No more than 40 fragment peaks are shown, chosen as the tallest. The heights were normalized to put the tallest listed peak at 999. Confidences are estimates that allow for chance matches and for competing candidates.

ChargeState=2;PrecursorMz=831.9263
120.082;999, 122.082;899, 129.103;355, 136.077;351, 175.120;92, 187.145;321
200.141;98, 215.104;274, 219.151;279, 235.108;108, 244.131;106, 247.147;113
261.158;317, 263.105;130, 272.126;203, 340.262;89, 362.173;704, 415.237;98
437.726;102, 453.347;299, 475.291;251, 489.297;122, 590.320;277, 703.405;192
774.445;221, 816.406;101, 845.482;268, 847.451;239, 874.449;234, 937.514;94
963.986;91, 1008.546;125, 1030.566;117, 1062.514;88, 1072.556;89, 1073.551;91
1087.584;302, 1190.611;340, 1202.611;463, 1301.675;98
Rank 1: VDFVDGGQAAIDTINK - confident, 99%
PTMs: none; Elemental formula: C72H115N19O26; Calculated mass: 1661.8261 Da; Error: +7.2 ppm; Bonds covered: 11 of 15; Precursor neutral mass: 1661.838 Da
Identified fragments: 120.082 F immonium; 129.103 y1-H2O; 215.104 b2; 219.151 int. FV-CO; 235.108 int. DF-CO; 244.131 y2-NH3; 247.147 int. FV; 261.158 y2; 263.105 int. DF; 272.126 int. VDG; 362.173 b3; 475.291 y4; 590.320 y5; 703.405 y6; 774.445 y7; 845.482 y8; 1030.566 y10; 1087.584 y11; 1202.611 y12; 1301.675 y13

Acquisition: The study's record names Ixodes scapularis and Oryctolagus cuniculus. The study identifies proteins forming the inner core layer of Ixodes scapularis attachment cement, aiming to find targets whose disruption would prevent tick feeding. Cement was isolated by laser-capture microdissection from cryosections of rabbit skin biopsies at sites where adult female ticks had been attached for 6 h or 24 h, and proteins were identified by LC-MS/MS, with unfed tick mouthparts used for comparison. Sample conditions: extract: urea protein extract, trypsin digest. Digestion protease: trypsin. These spectra were measured on Q Exactive HF.